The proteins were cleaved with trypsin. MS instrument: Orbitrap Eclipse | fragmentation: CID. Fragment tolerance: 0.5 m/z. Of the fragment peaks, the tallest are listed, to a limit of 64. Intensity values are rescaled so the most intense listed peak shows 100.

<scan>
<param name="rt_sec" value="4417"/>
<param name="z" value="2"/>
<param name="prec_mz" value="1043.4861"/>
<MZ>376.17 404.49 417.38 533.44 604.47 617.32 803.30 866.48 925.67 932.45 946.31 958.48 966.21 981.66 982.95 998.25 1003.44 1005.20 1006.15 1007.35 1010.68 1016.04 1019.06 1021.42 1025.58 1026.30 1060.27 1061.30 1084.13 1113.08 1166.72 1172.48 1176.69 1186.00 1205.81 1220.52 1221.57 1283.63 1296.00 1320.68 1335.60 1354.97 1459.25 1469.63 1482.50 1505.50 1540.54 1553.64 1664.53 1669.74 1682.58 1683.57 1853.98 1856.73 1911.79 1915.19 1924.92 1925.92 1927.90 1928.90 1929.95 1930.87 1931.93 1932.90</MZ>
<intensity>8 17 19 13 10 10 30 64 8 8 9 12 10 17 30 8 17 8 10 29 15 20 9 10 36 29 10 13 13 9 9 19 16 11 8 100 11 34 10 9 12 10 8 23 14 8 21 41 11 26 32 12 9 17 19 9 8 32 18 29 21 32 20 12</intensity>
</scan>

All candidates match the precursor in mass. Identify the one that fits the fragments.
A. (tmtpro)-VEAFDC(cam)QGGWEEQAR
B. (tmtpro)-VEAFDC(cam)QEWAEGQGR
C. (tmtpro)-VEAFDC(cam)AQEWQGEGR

(tmtpro)-VEAFDC(cam)QEWAEGQGR, labeled B. Series b and y, matched ions: 13 for A, 20 for B and 14 for C.

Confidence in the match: 99%
Peak labels: y4 417.38, y6 617.32, y7 803.30, y8 932.45, y9 1060.27, y10 1220.52, y11 1335.60, y12 1482.50, y13 1553.64, y14 1682.58, b1 404.49, b2 533.44, b3 604.47, b5 866.48, b6 1026.30, b8 1283.63, b9 1469.63, b10 1540.54, b11 1669.74, b14 1911.79, a1 376.17, y10 13C 1221.57, y14 13C 1683.57